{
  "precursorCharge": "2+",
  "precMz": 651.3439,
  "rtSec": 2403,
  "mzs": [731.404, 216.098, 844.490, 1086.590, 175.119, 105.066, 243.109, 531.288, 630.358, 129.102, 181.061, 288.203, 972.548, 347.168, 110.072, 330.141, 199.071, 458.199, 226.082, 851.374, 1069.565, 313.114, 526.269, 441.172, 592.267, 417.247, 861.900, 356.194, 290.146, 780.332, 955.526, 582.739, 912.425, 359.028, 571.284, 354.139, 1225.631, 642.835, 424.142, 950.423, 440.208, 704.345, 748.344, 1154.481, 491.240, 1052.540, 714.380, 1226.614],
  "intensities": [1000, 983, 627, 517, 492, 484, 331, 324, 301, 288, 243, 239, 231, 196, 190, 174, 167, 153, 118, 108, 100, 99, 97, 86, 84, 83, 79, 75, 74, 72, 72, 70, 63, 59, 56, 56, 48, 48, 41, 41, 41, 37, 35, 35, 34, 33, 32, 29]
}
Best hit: SQNQLTVNELR 99%
Calculated monoisotopic mass: 1300.6735 Da
Matched intensity: 70%
Bonds covered: 9 of 10
From protein: Lysine-specific demethylase 5B (Kdm5b, Q80Y84)
Taxon: Mus musculus
Annotated peaks:
y1 175.119
b2-NH3 199.071
b2 216.098
int QN 243.109
y2 288.203
b3-NH3 313.114
b3 330.141
int NQL 356.194
y3 417.247
b4-NH3 441.172
b4 458.199
y4 531.288
b5 571.284
y5 630.358
precursor-NH3^2 642.835
y6-NH3 714.380
y6 731.404
y7 844.490
y8-NH3 955.526
y8 972.548
y9-NH3 1069.565
y9 1086.590

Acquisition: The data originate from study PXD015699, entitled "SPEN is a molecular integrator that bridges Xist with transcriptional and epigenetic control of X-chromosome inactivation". The sample material stems from Mus musculus. The sample: material: nuclear extract; extract: GFP-trap immunoprecipitate. Digestion was done with trypsin. The instrument in this experiment was Q Exactive HF-X; ions were fragmented by HCD.